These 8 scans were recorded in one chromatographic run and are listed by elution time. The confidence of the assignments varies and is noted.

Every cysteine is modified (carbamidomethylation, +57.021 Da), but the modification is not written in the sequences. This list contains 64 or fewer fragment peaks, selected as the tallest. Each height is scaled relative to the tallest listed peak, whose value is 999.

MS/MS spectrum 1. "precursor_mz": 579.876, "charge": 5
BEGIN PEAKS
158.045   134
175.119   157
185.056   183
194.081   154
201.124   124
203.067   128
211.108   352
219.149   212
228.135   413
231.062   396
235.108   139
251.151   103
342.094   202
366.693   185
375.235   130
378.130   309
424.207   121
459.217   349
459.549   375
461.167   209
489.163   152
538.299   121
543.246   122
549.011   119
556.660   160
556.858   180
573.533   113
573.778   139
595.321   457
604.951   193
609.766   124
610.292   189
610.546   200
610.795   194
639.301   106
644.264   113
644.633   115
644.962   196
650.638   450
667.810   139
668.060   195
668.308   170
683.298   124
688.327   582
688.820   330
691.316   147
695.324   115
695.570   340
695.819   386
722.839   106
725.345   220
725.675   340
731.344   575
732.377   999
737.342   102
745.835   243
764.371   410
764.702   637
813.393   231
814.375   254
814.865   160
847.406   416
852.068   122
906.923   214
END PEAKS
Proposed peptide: VQDDFVEIHGKHN[Deamidated]ERQDDHGYISR
Confidence in the match: 80%
Next best: VQDDFVEIHGKHNERQ[Deamidated]DDHGYISR 20%
These differ only in where the modification sits.
Source protein: Alpha-crystallin A chain (CRYAA, P02489)
Matched peaks (best match):
BEGIN PEAKS
158.045   134 n/a
175.119   157 y1
185.056   183 n/a
194.081   154 n/a
201.124   124 internal-IS
203.067   128 internal-DD-28
211.108   352 b2-17
219.149   212 n/a
228.135   413 b2
231.062   396 internal-DD
235.108   139 n/a
251.151   103 internal-IH
342.094   202 n/a
366.693   185 y6^2
375.235   130 y3
378.130   309 internal-DDF
424.207   121 y7^2
459.217   349 y11^3
459.549   375 y11^3 iso1
461.167   209 n/a
489.163   152 n/a
538.299   121 y4
543.246   122 y13^3
549.011   119 n/a
556.660   160 n/a
556.858   180 n/a
573.533   113 n/a
573.778   139 n/a
595.321   457 y5
604.951   193 y15^3
609.766   124 n/a
610.292   189 n/a
610.546   200 n/a
610.795   194 n/a
639.301   106 n/a
644.264   113 n/a
644.633   115 n/a
644.962   196 n/a
650.638   450 y16^3
667.810   139 n/a
668.060   195 n/a
668.308   170 n/a
683.298   124 n/a
688.327   582 y11^2
688.820   330 n/a
691.316   147 n/a
695.324   115 n/a
695.570   340 n/a
695.819   386 n/a
722.839   106 n/a
725.345   220 n/a
725.675   340 n/a
731.344   575 y18^3
732.377   999 y6
737.342   102 n/a
745.835   243 y12^2
764.371   410 y19^3
764.702   637 y19^3 iso1
813.393   231 y20^3
814.375   254 n/a
814.865   160 n/a
847.406   416 y7
852.068   122 n/a
906.923   214 y15^2
END PEAKS

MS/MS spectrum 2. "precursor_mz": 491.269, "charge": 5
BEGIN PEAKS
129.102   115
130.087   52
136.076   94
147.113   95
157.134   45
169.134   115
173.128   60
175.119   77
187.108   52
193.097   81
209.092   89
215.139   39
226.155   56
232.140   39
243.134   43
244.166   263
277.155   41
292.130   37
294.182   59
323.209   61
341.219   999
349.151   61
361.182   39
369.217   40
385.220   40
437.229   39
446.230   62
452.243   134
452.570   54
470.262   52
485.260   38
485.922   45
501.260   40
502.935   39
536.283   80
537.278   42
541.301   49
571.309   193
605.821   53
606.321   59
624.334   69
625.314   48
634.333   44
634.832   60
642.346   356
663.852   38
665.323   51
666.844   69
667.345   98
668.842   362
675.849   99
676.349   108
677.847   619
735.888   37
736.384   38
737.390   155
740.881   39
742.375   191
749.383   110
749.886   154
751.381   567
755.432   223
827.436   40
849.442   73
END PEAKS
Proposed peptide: LRDKQW[Trp->Kynurenin]HLEGSFPVLATEPPK
Confidence in the match: 85%
Monoisotopic mass: 2451.2910 Da
Bonds covered: 13 of 20
Source protein: Beta-crystallin B1 (CRYBB1, P53674)
Matched peaks:
BEGIN PEAKS
129.102   115 y1-18
130.087   52 y1-17
136.076   94 n/a
147.113   95 y1
157.134   45 n/a
169.134   115 n/a
173.128   60 n/a
175.119   77 n/a
187.108   52 n/a
193.097   81 n/a
209.092   89 n/a
215.139   39 internal-LE-28
226.155   56 y2-18
232.140   39 n/a
243.134   43 internal-LE
244.166   263 y2
277.155   41 y5-18^2
292.130   37 internal-GSF
294.182   59 n/a
323.209   61 y3-18
341.219   999 y3
349.151   61 n/a
361.182   39 n/a
369.217   40 y7-18^2
385.220   40 b3
437.229   39 n/a
446.230   62 n/a
452.243   134 n/a
452.570   54 n/a
470.262   52 y4
485.260   38 n/a
485.922   45 n/a
501.260   40 b12^3
502.935   39 n/a
536.283   80 n/a
537.278   42 n/a
541.301   49 b8^2
571.309   193 y5
605.821   53 b9^2
606.321   59 b9^2 iso1
624.334   69 n/a
625.314   48 y6-17
634.333   44 b10^2
634.832   60 b10^2 iso1
642.346   356 y6
663.852   38 n/a
665.323   51 n/a
666.844   69 n/a
667.345   98 n/a
668.842   362 b11-18^2
675.849   99 n/a
676.349   108 n/a
677.847   619 b11^2
735.888   37 n/a
736.384   38 n/a
737.390   155 n/a
740.881   39 n/a
742.375   191 b12-18^2
749.383   110 n/a
749.886   154 n/a
751.381   567 b12^2
755.432   223 y7
827.436   40 n/a
849.442   73 b14^2
END PEAKS

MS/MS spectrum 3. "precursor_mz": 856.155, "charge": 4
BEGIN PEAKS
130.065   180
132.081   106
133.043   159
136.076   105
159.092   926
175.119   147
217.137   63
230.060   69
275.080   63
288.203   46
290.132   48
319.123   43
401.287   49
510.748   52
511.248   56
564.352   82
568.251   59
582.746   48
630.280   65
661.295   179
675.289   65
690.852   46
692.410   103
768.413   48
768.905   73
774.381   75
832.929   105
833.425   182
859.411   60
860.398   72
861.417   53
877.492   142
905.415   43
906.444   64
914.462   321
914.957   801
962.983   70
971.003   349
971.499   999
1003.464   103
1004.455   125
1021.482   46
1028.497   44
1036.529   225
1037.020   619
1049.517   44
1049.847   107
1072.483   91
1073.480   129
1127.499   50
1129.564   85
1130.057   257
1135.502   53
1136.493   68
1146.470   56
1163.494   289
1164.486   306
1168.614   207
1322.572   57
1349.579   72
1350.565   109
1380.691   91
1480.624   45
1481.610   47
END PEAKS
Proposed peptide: CNSIRVESGCWMLYERPN[Deamidated]YQGQQYLLR
Confidence in the match: 98%
Monoisotopic mass: 3420.5802 Da
Bonds covered: 17 of 26
Source protein: Gamma-crystallin C (CRYGC, P07315)
Matched peaks:
BEGIN PEAKS
130.065   180 n/a
132.081   106 n/a
133.043   159 a1
136.076   105 Y immonium
159.092   926 W immonium
175.119   147 y1
217.137   63 n/a
230.060   69 n/a
275.080   63 b2
288.203   46 y2
290.132   48 n/a
319.123   43 n/a
401.287   49 y3
510.748   52 n/a
511.248   56 n/a
564.352   82 y4
568.251   59 n/a
582.746   48 n/a
630.280   65 n/a
661.295   179 n/a
675.289   65 b11^2
690.852   46 y11^2
692.410   103 y5
768.413   48 n/a
768.905   73 y12^2
774.381   75 n/a
832.929   105 n/a
833.425   182 y13^2
859.411   60 b7
860.398   72 n/a
861.417   53 n/a
877.492   142 y7
905.415   43 n/a
906.444   64 y14-17^2
914.462   321 n/a
914.957   801 y14^2
962.983   70 y15-17^2
971.003   349 n/a
971.499   999 y15^2
1003.464   103 b9
1004.455   125 n/a
1021.482   46 n/a
1028.497   44 y16-17^2
1036.529   225 n/a
1037.020   619 y16^2
1049.517   44 n/a
1049.847   107 y25^3
1072.483   91 n/a
1073.480   129 n/a
1127.499   50 b18^2
1129.564   85 n/a
1130.057   257 y17^2
1135.502   53 a10
1136.493   68 n/a
1146.470   56 b10-17
1163.494   289 b10
1164.486   306 n/a
1168.614   207 y9
1322.572   57 n/a
1349.579   72 b11
1350.565   109 n/a
1380.691   91 y11
1480.624   45 b12
1481.610   47 n/a
END PEAKS

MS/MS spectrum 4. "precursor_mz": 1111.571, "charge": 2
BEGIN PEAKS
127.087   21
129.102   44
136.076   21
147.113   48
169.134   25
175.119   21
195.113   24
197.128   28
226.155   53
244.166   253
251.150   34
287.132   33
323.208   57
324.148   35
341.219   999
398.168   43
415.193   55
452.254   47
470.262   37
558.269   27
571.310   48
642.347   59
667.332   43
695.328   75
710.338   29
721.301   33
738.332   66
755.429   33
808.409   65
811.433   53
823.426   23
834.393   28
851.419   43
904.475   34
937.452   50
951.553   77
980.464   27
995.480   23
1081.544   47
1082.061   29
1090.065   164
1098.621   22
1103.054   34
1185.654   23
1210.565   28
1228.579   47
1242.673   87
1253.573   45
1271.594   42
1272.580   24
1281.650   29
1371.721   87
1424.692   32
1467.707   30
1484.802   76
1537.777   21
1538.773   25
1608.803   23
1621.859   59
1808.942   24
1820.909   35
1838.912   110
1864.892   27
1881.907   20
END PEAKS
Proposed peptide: DK[Carbamyl]QWHLEGSFPVLATEPPK
Confidence in the match: 60%
Next best: [Carbamyl]-DKQWHLEGSFPVLATEPPK 25%
These differ only in where the modification sits.
Source protein: Beta-crystallin B1 (CRYBB1, P53674)
Matched peaks (best match):
BEGIN PEAKS
127.087   21 n/a
129.102   44 y1-18
136.076   21 n/a
147.113   48 y1
169.134   25 internal-PV-28
175.119   21 n/a
195.113   24 internal-PP
197.128   28 internal-PV
226.155   53 y2-18
244.166   253 y2
251.150   34 internal-HL
287.132   33 b2
323.208   57 y3-18
324.148   35 internal-WH
341.219   999 y3
398.168   43 b3-17
415.193   55 b3
452.254   47 y4-18
470.262   37 y4
558.269   27 n/a
571.310   48 y5
642.347   59 y6
667.332   43 n/a
695.328   75 n/a
710.338   29 a5
721.301   33 b5-17
738.332   66 b5
755.429   33 y7
808.409   65 n/a
811.433   53 y15^2
823.426   23 a6
834.393   28 b6-17
851.419   43 b6
904.475   34 y16^2
937.452   50 n/a
951.553   77 y9
980.464   27 b7
995.480   23 n/a
1081.544   47 n/a
1082.061   29 n/a
1090.065   164 n/a
1098.621   22 y10
1103.054   34 prec-17^2
1185.654   23 y11
1210.565   28 n/a
1228.579   47 n/a
1242.673   87 y12
1253.573   45 b10-18
1271.594   42 n/a
1272.580   24 n/a
1281.650   29 n/a
1371.721   87 y13
1424.692   32 n/a
1467.707   30 b12
1484.802   76 y14
1537.777   21 n/a
1538.773   25 n/a
1608.803   23 n/a
1621.859   59 y15
1808.942   24 n/a
1820.909   35 n/a
1838.912   110 n/a
1864.892   27 b16-17
1881.907   20 b16
END PEAKS

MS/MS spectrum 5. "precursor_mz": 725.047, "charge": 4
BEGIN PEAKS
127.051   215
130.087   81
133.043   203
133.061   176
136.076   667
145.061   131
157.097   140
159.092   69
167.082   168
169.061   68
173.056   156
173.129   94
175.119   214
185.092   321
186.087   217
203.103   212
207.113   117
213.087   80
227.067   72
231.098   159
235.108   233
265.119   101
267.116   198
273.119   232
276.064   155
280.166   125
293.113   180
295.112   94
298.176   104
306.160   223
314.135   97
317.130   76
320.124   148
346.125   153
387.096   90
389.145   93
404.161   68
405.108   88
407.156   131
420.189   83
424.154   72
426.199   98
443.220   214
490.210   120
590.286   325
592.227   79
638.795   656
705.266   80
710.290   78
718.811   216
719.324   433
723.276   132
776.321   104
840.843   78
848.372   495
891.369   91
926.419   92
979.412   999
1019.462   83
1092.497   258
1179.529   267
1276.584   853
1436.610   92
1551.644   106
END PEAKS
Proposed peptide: GDFSGQMYETTEDCPSIMEQ[Deamidated]FHMR
Confidence in the match: 99%
Monoisotopic mass: 2896.1449 Da
Bonds covered: 18 of 23
Source protein: Gamma-crystallin S (CRYGS, P22914)
Matched peaks:
BEGIN PEAKS
127.051   215 n/a
130.087   81 n/a
133.043   203 C(cam) immonium
133.061   176 n/a
136.076   667 Y immonium
145.061   131 a2
157.097   140 internal-PS-28
159.092   69 n/a
167.082   168 internal-PS-18
169.061   68 n/a
173.056   156 b2
173.129   94 n/a
175.119   214 y1
185.092   321 internal-PS
186.087   217 internal-GQ
203.103   212 internal-TT
207.113   117 internal-FS-28
213.087   80 internal-ET-18
227.067   72 n/a
231.098   159 internal-ET
235.108   233 internal-FS
265.119   101 internal-YE-28
267.116   198 internal-MY-28
273.119   232 internal-SGQ
276.064   155 internal-DC
280.166   125 internal-PSI-18
293.113   180 internal-YE
295.112   94 internal-MY
298.176   104 internal-PSI
306.160   223 y2
314.135   97 n/a
317.130   76 internal-GQM
320.124   148 b3
346.125   153 internal-TED
387.096   90 internal-EDC-18
389.145   93 b4-18
404.161   68 internal-SGQM
405.108   88 internal-EDC
407.156   131 b4
420.189   83 internal-FSGQ
424.154   72 internal-MYE
426.199   98 y10^3
443.220   214 y3
490.210   120 y7^2
590.286   325 y4
592.227   79 n/a
638.795   656 y10^2
705.266   80 b7-18
710.290   78 y11-17^2
718.811   216 y11^2
719.324   433 y5
723.276   132 b7
776.321   104 y12^2
840.843   78 y13^2
848.372   495 y6
891.369   91 y14^2
926.419   92 n/a
979.412   999 y7
1019.462   83 n/a
1092.497   258 y8
1179.529   267 y9
1276.584   853 y10
1436.610   92 y11
1551.644   106 y12
END PEAKS

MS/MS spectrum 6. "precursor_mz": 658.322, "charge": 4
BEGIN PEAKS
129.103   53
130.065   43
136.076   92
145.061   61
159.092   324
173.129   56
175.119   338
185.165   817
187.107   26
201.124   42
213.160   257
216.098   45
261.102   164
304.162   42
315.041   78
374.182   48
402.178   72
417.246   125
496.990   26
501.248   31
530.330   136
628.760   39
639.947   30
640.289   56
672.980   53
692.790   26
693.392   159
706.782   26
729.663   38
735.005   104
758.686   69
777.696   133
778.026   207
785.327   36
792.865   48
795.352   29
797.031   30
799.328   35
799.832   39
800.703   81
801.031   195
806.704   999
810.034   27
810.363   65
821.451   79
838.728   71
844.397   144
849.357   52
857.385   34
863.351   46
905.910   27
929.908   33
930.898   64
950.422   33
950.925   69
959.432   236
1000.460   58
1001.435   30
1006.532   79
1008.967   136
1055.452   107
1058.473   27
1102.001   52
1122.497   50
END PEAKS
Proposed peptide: VLSGAWVGFEHAGFQGQQYILER with a potassium ion in place of a proton (+37.956 Da) (unlocalised)
Confidence in the match: 90%
Source protein: Beta-crystallin A4 (CRYBA4, P53673)
Matched peaks:
BEGIN PEAKS
129.103   53 n/a
130.065   43 n/a
136.076   92 Y immonium
145.061   61 internal-SG
159.092   324 W immonium
173.129   56 internal-LS-28
175.119   338 y1
185.165   817 a2
187.107   26 n/a
201.124   42 internal-LS
213.160   257 b2
216.098   45 internal-SGA
261.102   164 n/a
304.162   42 y2
315.041   78 n/a
374.182   48 n/a
402.178   72 internal-SGAW
417.246   125 y3
496.990   26 n/a
501.248   31 n/a
530.330   136 y4
628.760   39 n/a
639.947   30 n/a
640.289   56 n/a
672.980   53 y17^3
692.790   26 n/a
693.392   159 y5
706.782   26 n/a
729.663   38 n/a
735.005   104 y18^3
758.686   69 y19^3
777.696   133 y20^3
778.026   207 y20^3 iso1
785.327   36 n/a
792.865   48 n/a
795.352   29 n/a
797.031   30 n/a
799.328   35 n/a
799.832   39 n/a
800.703   81 n/a
801.031   195 n/a
806.704   999 y21^3
810.034   27 n/a
810.363   65 n/a
821.451   79 y6
838.728   71 n/a
844.397   144 y22^3
849.357   52 n/a
857.385   34 y14^2
863.351   46 n/a
905.910   27 n/a
929.908   33 n/a
930.898   64 n/a
950.422   33 y16-18^2
950.925   69 y16-17^2
959.432   236 y16^2
1000.460   58 y17-17^2
1001.435   30 n/a
1006.532   79 y8
1008.967   136 y17^2
1055.452   107 n/a
1058.473   27 n/a
1102.001   52 y18^2
1122.497   50 n/a
END PEAKS

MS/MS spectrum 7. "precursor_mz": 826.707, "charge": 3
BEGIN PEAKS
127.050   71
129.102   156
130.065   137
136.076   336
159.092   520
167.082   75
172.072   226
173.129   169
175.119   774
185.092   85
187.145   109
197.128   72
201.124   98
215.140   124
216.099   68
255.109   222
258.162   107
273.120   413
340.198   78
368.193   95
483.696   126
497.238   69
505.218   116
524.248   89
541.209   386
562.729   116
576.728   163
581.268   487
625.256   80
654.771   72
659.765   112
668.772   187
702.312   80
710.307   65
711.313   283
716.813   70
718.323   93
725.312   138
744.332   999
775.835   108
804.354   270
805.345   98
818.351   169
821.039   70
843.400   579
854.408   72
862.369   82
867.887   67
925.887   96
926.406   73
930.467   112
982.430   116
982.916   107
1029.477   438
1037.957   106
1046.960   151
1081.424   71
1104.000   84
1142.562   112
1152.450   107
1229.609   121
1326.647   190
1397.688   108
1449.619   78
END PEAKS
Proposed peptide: GNTIEIQGDDAPSLWVYGFSDR with a potassium ion in place of a proton (+37.956 Da) (unlocalised)
Confidence in the match: 90%
Source protein: Beta-crystallin B1 (CRYBB1, P53674)
Matched peaks:
BEGIN PEAKS
127.050   71 n/a
129.102   156 n/a
130.065   137 n/a
136.076   336 Y immonium
159.092   520 W immonium
167.082   75 internal-PS-18
172.072   226 b2
173.129   169 internal-SL-28
175.119   774 y1
185.092   85 internal-PS
187.145   109 internal-TI-28
197.128   72 internal-TI-18
201.124   98 internal-SL
215.140   124 internal-TI
216.099   68 internal-NT
255.109   222 b3-18
258.162   107 n/a
273.120   413 b3
340.198   78 n/a
368.193   95 b4-18
483.696   126 n/a
497.238   69 b5-18
505.218   116 n/a
524.248   89 y4
541.209   386 n/a
562.729   116 n/a
576.728   163 n/a
581.268   487 y5
625.256   80 n/a
654.771   72 n/a
659.765   112 n/a
668.772   187 n/a
702.312   80 n/a
710.307   65 n/a
711.313   283 n/a
716.813   70 n/a
718.323   93 n/a
725.312   138 n/a
744.332   999 y6
775.835   108 n/a
804.354   270 n/a
805.345   98 n/a
818.351   169 n/a
821.039   70 prec-17^3
843.400   579 y7
854.408   72 n/a
862.369   82 n/a
867.887   67 n/a
925.887   96 y16^2
926.406   73 n/a
930.467   112 n/a
982.430   116 y17^2
982.916   107 n/a
1029.477   438 y8
1037.957   106 y18-18^2
1046.960   151 y18^2
1081.424   71 b10
1104.000   84 n/a
1142.562   112 y9
1152.450   107 b11
1229.609   121 y10
1326.647   190 y11
1397.688   108 y12
1449.619   78 b14
END PEAKS

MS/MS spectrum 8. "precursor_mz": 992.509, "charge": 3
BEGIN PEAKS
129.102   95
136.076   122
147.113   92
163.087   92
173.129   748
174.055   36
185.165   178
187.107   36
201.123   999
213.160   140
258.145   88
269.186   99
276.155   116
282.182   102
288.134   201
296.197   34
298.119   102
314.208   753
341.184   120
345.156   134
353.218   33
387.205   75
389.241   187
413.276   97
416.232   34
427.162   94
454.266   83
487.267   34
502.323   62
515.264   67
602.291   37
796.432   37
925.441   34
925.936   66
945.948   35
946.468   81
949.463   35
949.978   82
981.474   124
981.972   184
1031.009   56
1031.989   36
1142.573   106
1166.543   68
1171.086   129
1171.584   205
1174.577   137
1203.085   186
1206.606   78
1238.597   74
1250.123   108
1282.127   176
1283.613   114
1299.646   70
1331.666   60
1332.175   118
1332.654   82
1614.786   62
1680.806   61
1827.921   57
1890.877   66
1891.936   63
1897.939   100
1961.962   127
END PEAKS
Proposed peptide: SIIVSAGPW[Trp->Kynurenin]VAFEQSNFRGEM[Oxidation]FILEK
Confidence in the match: 85%
Monoisotopic mass: 2974.4899 Da
Bonds covered: 15 of 25
Source protein: Beta-crystallin B1 (CRYBB1, P53674)
Matched peaks:
BEGIN PEAKS
129.102   95 y1-18
136.076   122 n/a
147.113   92 y1
163.087   92 n/a
173.129   748 a2
174.055   36 n/a
185.165   178 internal-IV-28
187.107   36 internal-VS
201.123   999 b2
213.160   140 internal-IV
258.145   88 y2-18
269.186   99 n/a
276.155   116 y2
282.182   102 n/a
288.134   201 internal-PW[Trp->Kynurenin]
296.197   34 b3-18
298.119   102 n/a
314.208   753 b3
341.184   120 n/a
345.156   134 internal-GPW[Trp->Kynurenin]
353.218   33 n/a
387.205   75 internal-PW[Trp->Kynurenin]V
389.241   187 y3
413.276   97 b4
416.232   34 n/a
427.162   94 n/a
454.266   83 n/a
487.267   34 n/a
502.323   62 y4
515.264   67 n/a
602.291   37 n/a
796.432   37 y6
925.441   34 n/a
925.936   66 n/a
945.948   35 y15^2
946.468   81 n/a
949.463   35 n/a
949.978   82 n/a
981.474   124 y16^2
981.972   184 y16^2 iso1
1031.009   56 y17^2
1031.989   36 n/a
1142.573   106 y19-64^2
1166.543   68 n/a
1171.086   129 y20-64^2
1171.584   205 y20-64^2 iso1
1174.577   137 y19^2
1203.085   186 y20^2
1206.606   78 y21-64^2
1238.597   74 y21^2
1250.123   108 y22-64^2
1282.127   176 y22^2
1283.613   114 n/a
1299.646   70 y23-64^2
1331.666   60 y23^2
1332.175   118 y23^2 iso1
1332.654   82 n/a
1614.786   62 y13
1680.806   61 n/a
1827.921   57 n/a
1890.877   66 n/a
1891.936   63 n/a
1897.939   100 y16-64
1961.962   127 y16
END PEAKS

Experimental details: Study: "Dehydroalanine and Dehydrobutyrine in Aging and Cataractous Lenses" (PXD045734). Organism: Homo sapiens. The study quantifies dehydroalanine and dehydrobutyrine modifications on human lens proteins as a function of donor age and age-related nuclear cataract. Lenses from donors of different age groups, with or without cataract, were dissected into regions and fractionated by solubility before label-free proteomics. Conditions of this sample: material: lens fiber cells; extract: urea-soluble fraction; lens region: inner nucleus. The proteins had been digested by trypsin. Run on Q Exactive, fragmented with HCD.